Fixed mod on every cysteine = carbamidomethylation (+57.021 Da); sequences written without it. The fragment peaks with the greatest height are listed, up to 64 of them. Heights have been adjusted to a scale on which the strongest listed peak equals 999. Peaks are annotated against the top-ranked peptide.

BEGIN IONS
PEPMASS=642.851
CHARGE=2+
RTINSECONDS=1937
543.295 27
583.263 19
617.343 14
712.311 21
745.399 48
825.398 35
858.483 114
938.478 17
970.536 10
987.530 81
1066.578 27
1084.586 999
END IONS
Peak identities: y(5) = 617.34, y(6) +Q = 745.40, y(7) +L = 858.48, y(8) +E = 987.53, y(9) +P = 1084.59, int PELQD = 583.26, int PELQDE = 712.31
Best match: SIPELQDELLK
Conf.: almost certain, 99%
Mods: none | Chemical formula: C57H97N13O20 | Theoretical neutral mass: 1283.6973 Da | Bonds covered: 5 of 10 | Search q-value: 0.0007 | Organism: Periconia digitata | Precursor neutral mass: 1283.687 Da | Order not fixed by the main ion series: S1-I2, D7-K11

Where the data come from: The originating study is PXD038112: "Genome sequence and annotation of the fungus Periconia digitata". Species of origin: Periconia digitata. Recorded for this sample: strain: Y3 (CNCM I-4278); material: mycelium. Proteolysis: trypsin. The spectra were recorded on timsTOF Pro.